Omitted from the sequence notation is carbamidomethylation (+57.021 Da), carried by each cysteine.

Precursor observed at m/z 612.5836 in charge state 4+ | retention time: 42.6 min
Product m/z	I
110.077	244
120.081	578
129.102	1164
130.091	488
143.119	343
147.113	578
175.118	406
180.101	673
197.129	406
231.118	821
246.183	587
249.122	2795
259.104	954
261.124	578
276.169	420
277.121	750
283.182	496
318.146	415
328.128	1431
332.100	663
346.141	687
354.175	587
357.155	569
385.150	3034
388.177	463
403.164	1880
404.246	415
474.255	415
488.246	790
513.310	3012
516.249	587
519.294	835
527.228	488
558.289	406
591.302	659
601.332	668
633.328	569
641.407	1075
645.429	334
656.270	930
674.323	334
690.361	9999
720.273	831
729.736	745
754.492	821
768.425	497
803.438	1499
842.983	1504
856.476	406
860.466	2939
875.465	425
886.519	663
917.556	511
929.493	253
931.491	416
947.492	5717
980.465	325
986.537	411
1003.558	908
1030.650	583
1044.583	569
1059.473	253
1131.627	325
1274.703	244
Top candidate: IM[Oxidation]GPNFSPGKKEDLYLKPIQR
Est. probability: 99%
Calculated monoisotopic mass: 2446.3043 Da | Explained intensity: 18% | Cleavages seen: 11 of 20 | Precursor neutral mass: 2446.305 Da | Residues whose order the peaks leave open: I1-M2, P4-F6, P8-K11, E12-D13, P18-Q20
Peak labels:
imm. F 120.081
y1 175.118
b2-CH4SO 197.129
b2 261.124
b3 318.146
y4 513.310
y5 641.407
y19+++ 729.736
y6 754.492
y14++ 842.983
y15++ 886.519
y7 917.556
y8 1030.650
y10 1274.703

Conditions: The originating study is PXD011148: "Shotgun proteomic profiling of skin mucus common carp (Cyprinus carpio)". Organism: Cyprinus carpio. The study examines how common carp skin mucus proteins change after exposure to the ciliate parasite Ichthyophthirius multifiliis. Fish were exposed by cohabitation with naturally infected gourami, and their skin mucus was sampled at 1 and 9 days post-exposure, alongside non-exposed controls (3 fish per group). Experimental condition: material: skin mucus; treatment: Ichthyophthirius multifiliis exposure by cohabitation; time: 1 day post-exposure; group: exposed 1 day. Cleaved with trypsin. Which instrument? TripleTOF 5600.